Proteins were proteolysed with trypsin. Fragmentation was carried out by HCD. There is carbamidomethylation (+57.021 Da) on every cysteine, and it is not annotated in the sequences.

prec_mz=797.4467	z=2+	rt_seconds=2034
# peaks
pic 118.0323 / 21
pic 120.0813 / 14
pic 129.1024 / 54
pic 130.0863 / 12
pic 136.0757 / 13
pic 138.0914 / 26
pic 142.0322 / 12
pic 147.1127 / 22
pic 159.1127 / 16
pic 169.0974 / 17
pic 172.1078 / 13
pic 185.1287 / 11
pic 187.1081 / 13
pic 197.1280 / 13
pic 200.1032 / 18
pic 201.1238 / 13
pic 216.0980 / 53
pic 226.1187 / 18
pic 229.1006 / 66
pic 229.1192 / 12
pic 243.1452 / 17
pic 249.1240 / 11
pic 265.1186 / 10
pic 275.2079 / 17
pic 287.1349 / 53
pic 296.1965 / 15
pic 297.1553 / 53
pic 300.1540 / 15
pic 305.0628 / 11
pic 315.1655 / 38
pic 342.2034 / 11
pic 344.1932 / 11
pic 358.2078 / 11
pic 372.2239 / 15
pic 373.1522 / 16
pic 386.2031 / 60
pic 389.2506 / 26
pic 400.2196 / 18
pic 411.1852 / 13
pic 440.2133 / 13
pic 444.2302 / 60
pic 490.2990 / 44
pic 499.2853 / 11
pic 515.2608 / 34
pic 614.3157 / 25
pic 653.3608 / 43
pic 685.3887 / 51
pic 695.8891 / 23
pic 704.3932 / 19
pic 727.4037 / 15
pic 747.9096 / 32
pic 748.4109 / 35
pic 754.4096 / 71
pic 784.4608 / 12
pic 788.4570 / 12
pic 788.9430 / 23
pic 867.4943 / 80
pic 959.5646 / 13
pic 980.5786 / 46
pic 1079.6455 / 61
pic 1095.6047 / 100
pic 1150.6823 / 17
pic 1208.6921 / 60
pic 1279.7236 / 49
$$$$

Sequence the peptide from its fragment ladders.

The neutral mass calculated from the precursor m/z 797.4467 and charge 2+ is 1592.879 Da.

y ladder (C-terminus first), start = water + proton (19.018):
y1 147.1127: +128.0949 = K
y2 275.2079: +128.0952 = K
y3 389.2506: +114.0427 = N
y4 490.2990: +101.0484 = T
y5 653.3608: +163.0618 = Y
y6 754.4096: +101.0488 = T
y7 867.4943: +113.0847 = L/I
y8 980.5786: +113.0843 = L/I
y9 1095.6047: +115.0261 = D
y10 1208.6921: +113.0874 = L/I
y11 1279.7236: +71.0315 = A
Spacing between the final y ion and MH+: 314.16 = a gap, perhaps K + W

b ladder as read from the N-terminus, with a proton (1.007) as the base:
b2 187.1081: +186.1008 = a gap, perhaps S + V
b3 315.1655: +128.0574 = Q
b4 386.2031: +71.0376 = A
b5 499.2853: +113.0822 = L/I
b6 614.3157: +115.0304 = D
b7 727.4037: +113.0880 = L/I

That gives {186.1008}QALDLLTYTNKK; these steps do not settle the rest. Leu and Ile weigh the same, so both are written L.

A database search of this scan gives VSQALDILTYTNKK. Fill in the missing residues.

186.1008: VS, 186.100 by calculation
Total: 1592.877 Da calculated, 1592.879 Da from the precursor.

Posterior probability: 99%
Fragment ions: 147.1127 -> y1; 275.2079 -> y2; 389.2506 -> y3; 490.2990 -> y4; 653.3608 -> y5; 754.4096 -> y6; 867.4943 -> y7; 980.5786 -> y8; 1095.6047 -> y9; 1208.6921 -> y10; 1279.7236 -> y11; 704.3932 -> y12(2+); 747.9096 -> y13(2+); 187.1081 -> b2; 315.1655 -> b3; 386.2031 -> b4; 499.2853 -> b5; 614.3157 -> b6; 727.4037 -> b7; 129.1024 -> y1-H2O; 130.0863 -> y1-NH3; 372.2239 -> y3-NH3; 695.8891 -> y12-NH3(2+); 169.0974 -> b2-H2O; 297.1553 -> b3-H2O; 159.1127 -> a2; 358.2078 -> a4; 172.1078 -> internal-QA-CO; 185.1287 -> internal-AL; 200.1032 -> internal-QA; 201.1238 -> internal-LD-CO; 216.0980 -> internal-SQ; 229.1192 -> internal-LD; 243.1452 -> internal-NK; 265.1186 -> internal-TY; 287.1349 -> internal-SQA; 300.1540 -> internal-ALD; 342.2034 -> internal-LDI; 344.1932 -> internal-TNK; 400.2196 -> internal-SQAL; 136.0757 -> imm(Y); 748.4109 -> y13(2+) 13C